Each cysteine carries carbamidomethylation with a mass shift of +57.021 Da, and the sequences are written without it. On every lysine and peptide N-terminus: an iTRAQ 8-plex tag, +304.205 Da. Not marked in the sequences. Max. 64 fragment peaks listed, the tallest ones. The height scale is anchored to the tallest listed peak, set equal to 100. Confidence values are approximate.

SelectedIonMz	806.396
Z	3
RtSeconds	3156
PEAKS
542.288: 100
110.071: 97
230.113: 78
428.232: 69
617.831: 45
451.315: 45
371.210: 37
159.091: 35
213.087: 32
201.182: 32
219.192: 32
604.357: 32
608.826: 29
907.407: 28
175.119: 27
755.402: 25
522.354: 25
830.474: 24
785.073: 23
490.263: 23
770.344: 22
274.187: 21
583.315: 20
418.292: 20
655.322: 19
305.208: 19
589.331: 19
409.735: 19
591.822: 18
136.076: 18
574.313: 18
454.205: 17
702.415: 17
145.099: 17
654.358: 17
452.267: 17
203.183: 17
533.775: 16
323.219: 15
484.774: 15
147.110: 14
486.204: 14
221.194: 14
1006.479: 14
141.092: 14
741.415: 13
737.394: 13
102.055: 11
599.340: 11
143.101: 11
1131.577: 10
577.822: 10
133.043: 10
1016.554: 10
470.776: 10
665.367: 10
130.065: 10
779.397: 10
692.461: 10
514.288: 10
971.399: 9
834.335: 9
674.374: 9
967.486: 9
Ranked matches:
* RLEDLSESIVHDFSYM[Oxidation]R | 90%
Modified residues: oxidation on M16
Chemical formula: C98[13C]7H165N28[15N]O34S
Monoisotopic mass: 2416.2000 Da
Source protein: Transmembrane emp24 domain-containing protein (C7M84_005609, A0A3R7M9P9)
Position in protein: 140-156
Neutral mass: 2416.166 Da
Order not shown by the fragments: R1-D4, L5-E7, D12-M16
Ions assigned: [(175.119, "y1"), (834.335, "y6"), (971.399, "y7"), (486.204, "y7 2+"), (409.735, "b4 2+"), (574.313, "b7 2+"), (617.831, "b8 2+"), (674.374, "b9 2+"), (770.344, "y6-CH4SO"), (907.407, "y7-CH4SO"), (454.205, "y7-CH4SO 2+"), (608.826, "b8-H2O 2+"), (665.367, "b9-H2O 2+"), (785.073, "p-CH4SO 3+"), (102.055, "immonium E"), (110.071, "immonium H"), (136.076, "immonium Y")]

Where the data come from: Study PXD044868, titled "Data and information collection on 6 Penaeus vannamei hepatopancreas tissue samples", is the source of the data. The biological material was derived from Penaeus vannamei. The proteins underwent trypsin digestion. Acquired on Q Exactive HF.